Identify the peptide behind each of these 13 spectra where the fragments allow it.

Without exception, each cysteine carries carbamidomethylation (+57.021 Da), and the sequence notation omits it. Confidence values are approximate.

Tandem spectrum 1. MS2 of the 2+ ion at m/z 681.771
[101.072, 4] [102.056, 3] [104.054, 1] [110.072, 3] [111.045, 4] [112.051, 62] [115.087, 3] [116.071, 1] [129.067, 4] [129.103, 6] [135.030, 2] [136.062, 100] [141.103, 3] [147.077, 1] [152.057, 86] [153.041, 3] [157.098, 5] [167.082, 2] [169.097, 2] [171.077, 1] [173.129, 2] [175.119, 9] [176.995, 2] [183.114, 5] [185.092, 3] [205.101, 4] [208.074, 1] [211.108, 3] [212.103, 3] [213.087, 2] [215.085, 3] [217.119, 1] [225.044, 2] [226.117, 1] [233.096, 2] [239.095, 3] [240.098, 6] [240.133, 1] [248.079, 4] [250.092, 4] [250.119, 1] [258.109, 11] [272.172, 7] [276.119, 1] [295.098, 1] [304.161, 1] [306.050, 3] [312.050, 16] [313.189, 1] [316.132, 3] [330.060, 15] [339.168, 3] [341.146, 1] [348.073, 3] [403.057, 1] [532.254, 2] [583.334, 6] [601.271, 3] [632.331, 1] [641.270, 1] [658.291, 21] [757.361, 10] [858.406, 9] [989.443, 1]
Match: SSTMTVGS[Phospho]NNER
Probability: 0.90
Monoisotopic mass: 1361.5283 Da | Neutral mass: 1361.527 Da
Peak annotations: 175.119 -> y1, 304.161 -> y2, 532.254 -> y4, 276.119 -> b3, 601.271 -> y5-H3PO4, 658.291 -> y6-H3PO4, 757.361 -> y7-H3PO4, 858.406 -> y8-H3PO4, 989.443 -> y9-H3PO4, 258.109 -> b3-H2O, 147.077 -> a2, 102.056 -> imm E, 104.054 -> imm M

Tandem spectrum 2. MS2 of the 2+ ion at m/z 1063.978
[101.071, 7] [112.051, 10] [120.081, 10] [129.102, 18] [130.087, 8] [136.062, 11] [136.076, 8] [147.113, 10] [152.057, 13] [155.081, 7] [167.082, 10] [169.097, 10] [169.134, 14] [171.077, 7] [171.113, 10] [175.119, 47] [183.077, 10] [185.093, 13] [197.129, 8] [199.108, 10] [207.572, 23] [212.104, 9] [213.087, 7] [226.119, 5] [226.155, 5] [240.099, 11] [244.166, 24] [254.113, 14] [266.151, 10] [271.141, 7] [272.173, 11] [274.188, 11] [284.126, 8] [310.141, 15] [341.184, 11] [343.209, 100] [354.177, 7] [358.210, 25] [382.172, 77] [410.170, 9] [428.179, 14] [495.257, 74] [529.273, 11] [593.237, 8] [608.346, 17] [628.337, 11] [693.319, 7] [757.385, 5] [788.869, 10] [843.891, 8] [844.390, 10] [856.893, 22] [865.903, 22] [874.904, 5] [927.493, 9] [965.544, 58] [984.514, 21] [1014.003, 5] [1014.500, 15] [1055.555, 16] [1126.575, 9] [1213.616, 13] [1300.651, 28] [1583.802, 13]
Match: S[Phospho]TSTSPSVSSAAGGLEVADPAR
Probability: 0.50
Other candidates: STSTS[Phospho]PSVSSAAGGLEVADPAR [0.25]; ST[Phospho]STSPSVSSAAGGLEVADPAR [0.05]; STS[Phospho]TSPSVSSAAGGLEVADPAR [0.05]; none of these [0.15]
Neutral mass: 2125.941 Da
Peak annotations for the leading candidate: 175.119 -> y1, 343.209 -> y3, 529.273 -> y5, 628.337 -> y6, 757.385 -> y7, 927.493 -> y9, 984.514 -> y10, 1055.555 -> y11, 1213.616 -> y13, 1300.651 -> y14, 1583.802 -> y17, 171.077 -> b2-H3PO4, 284.126 -> internal-ADP

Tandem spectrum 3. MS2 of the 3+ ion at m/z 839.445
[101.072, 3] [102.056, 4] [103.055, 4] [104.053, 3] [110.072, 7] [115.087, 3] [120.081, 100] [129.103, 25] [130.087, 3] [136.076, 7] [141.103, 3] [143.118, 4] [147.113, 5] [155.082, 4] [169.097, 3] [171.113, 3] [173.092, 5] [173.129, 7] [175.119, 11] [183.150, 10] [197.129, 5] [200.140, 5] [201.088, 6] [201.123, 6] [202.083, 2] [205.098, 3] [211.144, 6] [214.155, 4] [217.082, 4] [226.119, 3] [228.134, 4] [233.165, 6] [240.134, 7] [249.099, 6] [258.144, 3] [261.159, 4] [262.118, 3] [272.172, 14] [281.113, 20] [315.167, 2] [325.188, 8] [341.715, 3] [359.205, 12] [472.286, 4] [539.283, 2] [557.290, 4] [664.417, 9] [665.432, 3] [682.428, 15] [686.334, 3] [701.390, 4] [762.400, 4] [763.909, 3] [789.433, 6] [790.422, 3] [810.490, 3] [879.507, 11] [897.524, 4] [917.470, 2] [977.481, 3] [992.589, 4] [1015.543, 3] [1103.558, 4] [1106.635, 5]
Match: KKEDSISLNSPLNIS[Phospho]QPLISPR
Probability: 0.99
Monoisotopic mass: 2515.3047 Da | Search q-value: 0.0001 | Neutral mass: 2515.313 Da
Peak annotations: 175.119 -> y1, 272.172 -> y2, 359.205 -> y3, 472.286 -> y4, 682.428 -> y6, 341.715 -> y6++, 810.490 -> y7, 977.481 -> y8, 129.103 -> b2++, 701.390 -> b6, 1015.543 -> b9, 228.134 -> y4-NH3++, 664.417 -> y6-H2O, 879.507 -> y8-H3PO4, 992.589 -> y9-H3PO4, 1106.635 -> y10-H3PO4, 315.167 -> internal-SLN, 325.188 -> internal-PLN, 101.072 -> imm Q, 102.056 -> imm E

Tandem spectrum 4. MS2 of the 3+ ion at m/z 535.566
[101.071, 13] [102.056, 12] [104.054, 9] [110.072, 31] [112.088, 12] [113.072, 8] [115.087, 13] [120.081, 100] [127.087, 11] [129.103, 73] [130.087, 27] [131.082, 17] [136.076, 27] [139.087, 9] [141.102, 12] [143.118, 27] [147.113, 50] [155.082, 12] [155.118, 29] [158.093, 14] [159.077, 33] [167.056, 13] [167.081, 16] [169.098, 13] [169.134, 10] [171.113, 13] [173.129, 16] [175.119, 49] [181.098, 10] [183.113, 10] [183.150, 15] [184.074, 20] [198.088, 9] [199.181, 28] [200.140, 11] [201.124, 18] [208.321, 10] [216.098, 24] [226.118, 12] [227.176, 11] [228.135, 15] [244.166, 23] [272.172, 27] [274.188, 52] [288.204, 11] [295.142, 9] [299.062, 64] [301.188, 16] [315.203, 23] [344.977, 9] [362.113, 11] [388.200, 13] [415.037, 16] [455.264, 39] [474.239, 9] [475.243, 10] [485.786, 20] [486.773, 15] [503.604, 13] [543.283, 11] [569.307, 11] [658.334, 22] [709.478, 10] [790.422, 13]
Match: KDDLAFDT[Phospho]ETDVR
Probability: 0.65
Other candidates: KDDLAFDTET[Phospho]DVR [0.25]
Neutral mass: 1603.676 Da
Peak annotations for the leading candidate: 175.119 -> y1, 274.188 -> y2, 543.283 -> b5, 158.093 -> y1-NH3, 226.118 -> b2-H2O, 102.056 -> imm E, 112.088 -> imm R-NH3, 120.081 -> imm F

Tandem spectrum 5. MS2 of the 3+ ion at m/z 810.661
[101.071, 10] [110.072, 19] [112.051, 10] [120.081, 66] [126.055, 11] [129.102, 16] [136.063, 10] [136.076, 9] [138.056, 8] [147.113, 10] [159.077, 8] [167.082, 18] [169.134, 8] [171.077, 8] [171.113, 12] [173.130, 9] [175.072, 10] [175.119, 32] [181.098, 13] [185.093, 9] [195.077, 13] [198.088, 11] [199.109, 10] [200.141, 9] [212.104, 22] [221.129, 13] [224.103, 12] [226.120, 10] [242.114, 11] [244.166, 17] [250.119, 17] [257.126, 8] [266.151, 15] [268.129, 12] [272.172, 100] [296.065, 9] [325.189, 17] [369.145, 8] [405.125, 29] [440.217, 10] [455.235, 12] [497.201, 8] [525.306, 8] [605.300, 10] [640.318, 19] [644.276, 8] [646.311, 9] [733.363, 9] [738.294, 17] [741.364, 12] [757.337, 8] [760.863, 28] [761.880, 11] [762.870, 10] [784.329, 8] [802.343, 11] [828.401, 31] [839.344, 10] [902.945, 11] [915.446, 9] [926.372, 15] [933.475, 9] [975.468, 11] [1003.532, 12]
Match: GAS[Phospho]PSDFGTPTSATFSTGQNS[Phospho]PR
Probability: 0.75
Other candidates: GASPSDFGT[Phospho]PTSATFSTGQNS[Phospho]PR [0.10]; none of these [0.15]
Neutral mass: 2428.961 Da
Peak annotations for the leading candidate: 175.119 -> y1, 272.172 -> y2, 738.294 -> y6, 839.344 -> y7, 926.372 -> y8, 296.065 -> b3, 455.235 -> y4-H3PO4, 640.318 -> y6-H3PO4, 741.364 -> y7-H3PO4, 828.401 -> y8-H3PO4, 975.468 -> y9-H3PO4, 198.088 -> b3-H3PO4, 497.201 -> b6-H3PO4, 802.343 -> b9-H3PO4, 101.071 -> a2, 159.077 -> internal-GT, 167.082 -> internal-PS-H2O, 171.113 -> internal-TP-CO, 181.098 -> internal-TP-H2O, 185.093 -> internal-PS, 199.109 -> internal-TP, 120.081 -> imm F

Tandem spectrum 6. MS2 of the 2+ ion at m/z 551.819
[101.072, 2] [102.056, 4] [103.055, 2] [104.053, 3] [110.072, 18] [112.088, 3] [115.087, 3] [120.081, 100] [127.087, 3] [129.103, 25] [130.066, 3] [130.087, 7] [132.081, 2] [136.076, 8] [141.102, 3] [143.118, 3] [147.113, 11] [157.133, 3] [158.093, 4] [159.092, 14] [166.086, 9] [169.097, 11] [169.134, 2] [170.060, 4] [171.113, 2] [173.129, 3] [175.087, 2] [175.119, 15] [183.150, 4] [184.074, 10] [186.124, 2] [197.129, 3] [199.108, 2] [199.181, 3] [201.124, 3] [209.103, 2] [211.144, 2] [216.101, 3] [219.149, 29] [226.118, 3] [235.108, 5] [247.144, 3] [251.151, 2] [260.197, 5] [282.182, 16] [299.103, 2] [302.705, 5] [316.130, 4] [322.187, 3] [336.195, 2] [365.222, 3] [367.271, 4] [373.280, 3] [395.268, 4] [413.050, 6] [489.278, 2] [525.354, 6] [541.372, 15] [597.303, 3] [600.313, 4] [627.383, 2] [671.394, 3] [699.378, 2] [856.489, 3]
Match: FVWEPALIK
Probability: 0.99
Monoisotopic mass: 1101.6223 Da | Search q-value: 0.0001 | Neutral mass: 1101.623 Da
Peak annotations: 147.113 -> y1, 260.197 -> y2, 373.280 -> y3, 541.372 -> y5, 856.489 -> y7, 247.144 -> b2, 129.103 -> y1-H2O, 130.087 -> y1-NH3, 219.149 -> a2, 141.102 -> internal-PA-CO, 169.097 -> internal-PA, 282.182 -> internal-PAL, 316.130 -> internal-WE, 395.268 -> internal-PALI, 102.056 -> imm E, 120.081 -> imm F, 159.092 -> imm W

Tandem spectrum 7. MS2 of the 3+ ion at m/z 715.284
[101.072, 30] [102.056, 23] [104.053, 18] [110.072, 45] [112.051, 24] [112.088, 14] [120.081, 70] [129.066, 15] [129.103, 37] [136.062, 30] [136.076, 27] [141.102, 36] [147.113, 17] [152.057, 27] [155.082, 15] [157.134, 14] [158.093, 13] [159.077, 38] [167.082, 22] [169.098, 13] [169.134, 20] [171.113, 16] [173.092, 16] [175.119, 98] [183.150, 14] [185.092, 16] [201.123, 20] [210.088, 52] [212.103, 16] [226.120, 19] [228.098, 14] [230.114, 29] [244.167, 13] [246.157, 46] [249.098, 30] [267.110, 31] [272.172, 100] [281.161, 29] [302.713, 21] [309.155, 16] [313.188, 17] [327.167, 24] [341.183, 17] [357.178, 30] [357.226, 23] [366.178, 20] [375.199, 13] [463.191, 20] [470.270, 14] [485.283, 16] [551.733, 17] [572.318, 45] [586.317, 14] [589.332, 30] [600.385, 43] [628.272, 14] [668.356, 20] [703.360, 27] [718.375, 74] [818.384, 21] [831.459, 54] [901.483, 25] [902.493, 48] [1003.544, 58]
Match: EHVDFEQNNDDMSQIS[Phospho]R
Probability: 0.90
Other candidates: EHVDFEQNNDDMS[Phospho]QISR [0.10]
Monoisotopic mass: 2142.8314 Da | Neutral mass: 2142.830 Da
Peak annotations for the leading candidate: 175.119 -> y1, 267.110 -> b2, 366.178 -> b3, 628.272 -> b5, 158.093 -> y1-NH3, 357.226 -> y3-H3PO4, 485.283 -> y4-H3PO4, 572.318 -> y5-H3PO4, 703.360 -> y6-H3PO4, 818.384 -> y7-H3PO4, 249.098 -> b2-H2O, 463.191 -> b4-H2O, 102.056 -> a1, 101.072 -> imm Q, 104.053 -> imm M, 110.072 -> imm H, 112.088 -> imm R-NH3, 120.081 -> imm F

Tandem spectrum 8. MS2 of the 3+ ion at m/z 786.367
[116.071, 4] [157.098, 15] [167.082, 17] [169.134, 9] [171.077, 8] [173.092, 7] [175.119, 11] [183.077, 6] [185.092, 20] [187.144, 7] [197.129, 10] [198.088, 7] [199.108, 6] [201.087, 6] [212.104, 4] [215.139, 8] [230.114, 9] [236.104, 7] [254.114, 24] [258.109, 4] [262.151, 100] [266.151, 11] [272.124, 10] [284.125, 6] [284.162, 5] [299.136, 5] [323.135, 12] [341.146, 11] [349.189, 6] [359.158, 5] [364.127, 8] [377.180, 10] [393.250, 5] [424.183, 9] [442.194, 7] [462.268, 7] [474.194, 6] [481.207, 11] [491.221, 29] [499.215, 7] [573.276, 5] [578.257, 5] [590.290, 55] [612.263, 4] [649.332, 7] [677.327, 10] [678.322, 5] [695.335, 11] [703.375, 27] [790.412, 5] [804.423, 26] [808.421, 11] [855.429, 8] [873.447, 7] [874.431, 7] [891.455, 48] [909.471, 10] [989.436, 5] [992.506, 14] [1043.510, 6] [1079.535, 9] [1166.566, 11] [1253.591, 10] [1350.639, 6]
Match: EATQS[Phospho]PVLTPSSSTSTLVNDSR
Probability: 0.85
Other candidates: EAT[Phospho]QSPVLTPSSSTSTLVNDSR [0.10]
Monoisotopic mass: 2356.0795 Da | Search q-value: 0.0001 | Neutral mass: 2356.079 Da
Peak annotations for the leading candidate: 175.119 -> y1, 262.151 -> y2, 377.180 -> y3, 491.221 -> y4, 590.290 -> y5, 703.375 -> y6, 804.423 -> y7, 891.455 -> y8, 992.506 -> y9, 1079.535 -> y10, 1166.566 -> y11, 1253.591 -> y12, 1350.639 -> y13, 201.087 -> b2, 474.194 -> y4-NH3, 873.447 -> y8-H2O, 874.431 -> y8-NH3, 183.077 -> b2-H2O, 284.125 -> b3-H2O, 499.215 -> b5-H3PO4, 695.335 -> b7-H3PO4, 808.421 -> b8-H3PO4, 909.471 -> b9-H3PO4, 989.436 -> b9-H2O, 173.092 -> a2, 157.098 -> internal-PS-CO, 167.082 -> internal-PS-H2O, 169.134 -> internal-PV-CO, 185.092 -> internal-PS, 187.144 -> internal-LT-CO, 197.129 -> internal-PV, 199.108 -> internal-TP, 212.104 -> internal-TQ-H2O, 215.139 -> internal-LT, 230.114 -> internal-TQ, 254.114 -> internal-PSS-H2O, 272.124 -> internal-PSS, 359.158 -> internal-PSSS, 364.127 -> internal-S[Phospho]PV

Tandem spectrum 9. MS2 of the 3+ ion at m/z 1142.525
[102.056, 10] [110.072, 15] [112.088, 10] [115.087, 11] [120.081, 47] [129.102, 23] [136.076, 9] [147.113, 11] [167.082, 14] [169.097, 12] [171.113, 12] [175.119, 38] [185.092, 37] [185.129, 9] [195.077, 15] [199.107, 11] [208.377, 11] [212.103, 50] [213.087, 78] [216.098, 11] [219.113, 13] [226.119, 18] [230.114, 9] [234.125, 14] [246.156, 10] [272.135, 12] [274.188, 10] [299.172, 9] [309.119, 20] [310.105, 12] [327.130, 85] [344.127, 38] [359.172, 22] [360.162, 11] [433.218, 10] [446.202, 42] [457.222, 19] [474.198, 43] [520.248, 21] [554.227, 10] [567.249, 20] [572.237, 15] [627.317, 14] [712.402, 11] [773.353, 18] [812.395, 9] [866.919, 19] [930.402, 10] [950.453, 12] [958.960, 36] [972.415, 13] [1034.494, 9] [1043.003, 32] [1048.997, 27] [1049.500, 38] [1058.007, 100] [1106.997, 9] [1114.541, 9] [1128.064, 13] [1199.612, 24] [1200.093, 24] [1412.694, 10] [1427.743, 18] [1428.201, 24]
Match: DPNFPDMLLGLPTPSPGFVGASMGRPS[Phospho]SSGSNR
Probability: 0.45
Other candidates: DPNFPDMLLGLPTPSPGFVGASMGRPSS[Phospho]SGSNR [0.35]; DPNFPDMLLGLPTPSPGFVGAS[Phospho]MGRPSSSGSNR [0.05]; none of these [0.15]
Neutral mass: 3424.553 Da
Peak annotations for the leading candidate: 175.119 -> y1, 433.218 -> y4, 520.248 -> y5, 1106.997 -> y22++, 213.087 -> b2, 327.130 -> b3, 474.198 -> b4, 930.402 -> b8, 272.135 -> y2-NH3, 773.353 -> y8-H3PO4, 866.919 -> y18-H3PO4++, 958.960 -> y20-H3PO4++, 1058.007 -> y22-H3PO4++, 1114.541 -> y23-H3PO4++, 195.077 -> b2-H2O, 309.119 -> b3-H2O, 310.105 -> b3-NH3, 554.227 -> b5-NH3, 185.092 -> a2, 446.202 -> a4, 171.113 -> internal-LG, 199.107 -> internal-PT, 212.103 -> internal-PN, 216.098 -> internal-GAS, 344.127 -> internal-PDM, 359.172 -> internal-PNF, 360.162 -> internal-DML, 627.317 -> internal-PDMLLG, 112.088 -> imm R-NH3, 120.081 -> imm F

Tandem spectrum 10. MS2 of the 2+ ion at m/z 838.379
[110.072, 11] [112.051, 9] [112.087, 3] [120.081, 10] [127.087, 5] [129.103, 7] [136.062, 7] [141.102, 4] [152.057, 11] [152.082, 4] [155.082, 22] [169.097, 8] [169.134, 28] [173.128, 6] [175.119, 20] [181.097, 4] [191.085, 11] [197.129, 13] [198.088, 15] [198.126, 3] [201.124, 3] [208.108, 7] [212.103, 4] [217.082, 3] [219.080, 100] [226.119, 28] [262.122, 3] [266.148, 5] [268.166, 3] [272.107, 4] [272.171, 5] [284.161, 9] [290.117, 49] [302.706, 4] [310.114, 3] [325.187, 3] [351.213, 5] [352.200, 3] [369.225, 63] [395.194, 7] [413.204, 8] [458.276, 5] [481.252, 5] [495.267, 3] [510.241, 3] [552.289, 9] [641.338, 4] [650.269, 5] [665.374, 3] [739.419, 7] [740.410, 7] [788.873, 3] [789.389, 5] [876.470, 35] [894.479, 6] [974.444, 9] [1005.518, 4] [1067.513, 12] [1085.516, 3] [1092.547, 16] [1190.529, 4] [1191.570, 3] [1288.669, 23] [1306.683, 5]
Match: M[Oxidation]AAPVSEPNLGGS[Phospho]PPR
Probability: 0.99
Monoisotopic mass: 1674.7437 Da | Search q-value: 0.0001 | Neutral mass: 1674.743 Da
Peak annotations: 175.119 -> y1, 272.171 -> y2, 369.225 -> y3, 650.269 -> y6, 974.444 -> y9, 1190.529 -> y11, 219.080 -> b2, 290.117 -> b3, 351.213 -> y3-H2O, 352.200 -> y3-NH3, 495.267 -> y5-H3PO4, 552.289 -> y6-H3PO4, 665.374 -> y7-H3PO4, 876.470 -> y9-H3PO4, 1005.518 -> y10-H3PO4, 1092.547 -> y11-H3PO4, 1288.669 -> y13-H3PO4, 155.082 -> b2-CH4SO, 226.119 -> b3-CH4SO, 272.107 -> b3-H2O, 191.085 -> a2, 262.122 -> a3, 789.389 -> parent-H3PO4++, 141.102 -> internal-AP-CO, 169.097 -> internal-AP, 169.134 -> internal-PV-CO, 197.129 -> internal-PV, 212.103 -> internal-PN, 217.082 -> internal-SE, 266.148 -> internal-PVS-H2O, 268.166 -> internal-APV, 284.161 -> internal-PVS, 325.187 -> internal-PNL, 413.204 -> internal-PVSE, 112.087 -> imm R-NH3

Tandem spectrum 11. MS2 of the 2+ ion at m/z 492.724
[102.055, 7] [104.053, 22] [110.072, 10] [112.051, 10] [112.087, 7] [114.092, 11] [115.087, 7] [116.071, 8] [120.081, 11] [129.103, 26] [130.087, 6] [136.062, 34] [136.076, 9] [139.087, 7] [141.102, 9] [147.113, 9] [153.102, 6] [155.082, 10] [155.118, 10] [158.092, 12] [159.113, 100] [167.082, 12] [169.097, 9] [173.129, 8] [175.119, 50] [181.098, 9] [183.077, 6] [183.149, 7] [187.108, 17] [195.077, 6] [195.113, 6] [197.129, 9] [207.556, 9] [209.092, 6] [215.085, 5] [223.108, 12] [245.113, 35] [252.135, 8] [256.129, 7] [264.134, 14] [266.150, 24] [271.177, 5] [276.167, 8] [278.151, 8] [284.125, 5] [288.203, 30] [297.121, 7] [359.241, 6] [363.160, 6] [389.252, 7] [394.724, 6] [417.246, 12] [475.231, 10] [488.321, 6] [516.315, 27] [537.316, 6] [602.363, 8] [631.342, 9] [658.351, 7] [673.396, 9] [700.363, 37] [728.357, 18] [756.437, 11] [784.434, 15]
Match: SVS[Phospho]DVEIR
Probability: 0.98
Monoisotopic mass: 983.4325 Da | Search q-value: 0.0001 | Neutral mass: 983.433 Da
Peak annotations: 175.119 -> y1, 288.203 -> y2, 417.246 -> y3, 516.315 -> y4, 631.342 -> y5, 187.108 -> b2, 158.092 -> y1-NH3, 271.177 -> y2-NH3, 700.363 -> y6-H3PO4, 169.097 -> b2-H2O, 256.129 -> b3-H3PO4, 159.113 -> a2, 102.055 -> imm E, 112.087 -> imm R-NH3

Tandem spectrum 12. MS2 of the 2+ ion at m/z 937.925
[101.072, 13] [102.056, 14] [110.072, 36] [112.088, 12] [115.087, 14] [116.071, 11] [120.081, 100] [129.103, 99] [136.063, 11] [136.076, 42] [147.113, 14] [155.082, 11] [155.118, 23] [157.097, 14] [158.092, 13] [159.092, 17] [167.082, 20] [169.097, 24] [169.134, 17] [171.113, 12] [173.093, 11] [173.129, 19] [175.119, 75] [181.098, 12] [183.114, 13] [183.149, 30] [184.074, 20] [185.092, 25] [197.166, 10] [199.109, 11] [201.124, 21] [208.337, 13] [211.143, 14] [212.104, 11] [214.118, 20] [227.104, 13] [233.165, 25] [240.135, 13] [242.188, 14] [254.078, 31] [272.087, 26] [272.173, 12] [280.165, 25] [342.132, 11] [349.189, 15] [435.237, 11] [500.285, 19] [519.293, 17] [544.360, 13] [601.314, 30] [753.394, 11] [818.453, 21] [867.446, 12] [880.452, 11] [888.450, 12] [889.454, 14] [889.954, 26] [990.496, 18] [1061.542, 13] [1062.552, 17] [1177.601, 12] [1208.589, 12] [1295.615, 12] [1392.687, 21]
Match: DSS[Phospho]IPSFAGDWLGLSSR
Probability: 0.55
Other candidates: DS[Phospho]SIPSFAGDWLGLSSR [0.35]
Neutral mass: 1873.835 Da
Peak annotations for the leading candidate: 175.119 -> y1, 349.189 -> y3, 519.293 -> y5, 818.453 -> y7, 990.496 -> y9, 1061.542 -> y10, 1208.589 -> y11, 1295.615 -> y12, 1392.687 -> y13, 753.394 -> y14++, 158.092 -> y1-NH3, 272.087 -> b3-H3PO4, 112.088 -> imm R-NH3, 120.081 -> imm F, 159.092 -> imm W

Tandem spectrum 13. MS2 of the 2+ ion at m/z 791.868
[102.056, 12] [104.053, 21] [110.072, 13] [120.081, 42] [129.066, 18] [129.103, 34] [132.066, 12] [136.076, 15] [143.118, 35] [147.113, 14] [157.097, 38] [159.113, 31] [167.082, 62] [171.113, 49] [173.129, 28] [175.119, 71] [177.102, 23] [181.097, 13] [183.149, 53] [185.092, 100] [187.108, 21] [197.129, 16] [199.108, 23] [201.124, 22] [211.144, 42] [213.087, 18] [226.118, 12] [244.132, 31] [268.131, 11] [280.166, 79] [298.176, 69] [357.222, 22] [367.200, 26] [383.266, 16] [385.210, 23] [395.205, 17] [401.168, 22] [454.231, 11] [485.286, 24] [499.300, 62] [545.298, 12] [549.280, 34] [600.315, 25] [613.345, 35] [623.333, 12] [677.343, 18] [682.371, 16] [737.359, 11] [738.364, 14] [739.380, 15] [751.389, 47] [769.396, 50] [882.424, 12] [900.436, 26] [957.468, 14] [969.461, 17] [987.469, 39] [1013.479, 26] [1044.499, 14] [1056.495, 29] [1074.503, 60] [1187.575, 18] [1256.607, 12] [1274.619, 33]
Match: IPSLSSMSS[Phospho]NPNLR
Probability: 0.80
Other candidates: IPSLSSMS[Phospho]SNPNLR [0.20]
Neutral mass: 1581.721 Da
Peak annotations for the leading candidate: 175.119 -> y1, 499.300 -> y4, 613.345 -> y5, 211.144 -> b2, 298.176 -> b3, 769.396 -> y7-H3PO4, 900.436 -> y8-H3PO4, 987.469 -> y9-H3PO4, 1074.503 -> y10-H3PO4, 1187.575 -> y11-H3PO4, 1274.619 -> y12-H3PO4, 280.166 -> b3-H2O, 183.149 -> a2, 385.210 -> internal-PSLS, 104.053 -> imm M

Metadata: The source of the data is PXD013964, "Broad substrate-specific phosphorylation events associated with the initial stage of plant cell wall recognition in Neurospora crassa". Material from Neurospora crassa was analysed. Protease used: trypsin. The instrument used was Q Exactive.